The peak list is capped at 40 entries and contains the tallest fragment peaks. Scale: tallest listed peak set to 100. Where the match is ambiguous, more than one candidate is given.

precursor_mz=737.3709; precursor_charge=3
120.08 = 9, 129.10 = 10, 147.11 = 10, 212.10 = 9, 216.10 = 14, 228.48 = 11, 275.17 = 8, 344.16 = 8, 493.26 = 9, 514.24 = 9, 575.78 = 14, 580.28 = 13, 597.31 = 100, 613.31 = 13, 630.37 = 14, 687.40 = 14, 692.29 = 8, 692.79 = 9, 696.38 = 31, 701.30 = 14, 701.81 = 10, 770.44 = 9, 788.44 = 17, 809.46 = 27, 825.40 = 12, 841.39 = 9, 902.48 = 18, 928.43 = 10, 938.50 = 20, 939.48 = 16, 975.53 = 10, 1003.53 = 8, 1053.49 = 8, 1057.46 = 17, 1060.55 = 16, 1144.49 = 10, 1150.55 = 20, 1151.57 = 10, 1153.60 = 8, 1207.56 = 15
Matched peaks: 147.11 y1 +K, 1003.53 y8, 1060.55 y9 +G, 1150.55 b9, 575.78 b9^2+, 1207.56 b10 +G, 129.10 y1-18
Peptide call: [Gln->pyro-Glu]-QIEEQHHHKGRLSEEIEK
Probability: 60%

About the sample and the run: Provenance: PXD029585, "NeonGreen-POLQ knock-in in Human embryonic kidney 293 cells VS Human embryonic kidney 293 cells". The specimen is from Homo sapiens. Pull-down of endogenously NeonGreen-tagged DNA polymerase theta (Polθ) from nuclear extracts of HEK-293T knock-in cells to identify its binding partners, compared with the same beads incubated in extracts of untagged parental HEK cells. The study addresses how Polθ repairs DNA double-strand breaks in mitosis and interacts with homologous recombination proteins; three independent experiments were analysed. Conditions of this sample: strain: HEK-293T; material: nuclear extract; extract: mNeonGreen-Trap immunoprecipitation. The digestion used trypsin. MS/MS on Orbitrap Exploris 480, fragmentation by HCD.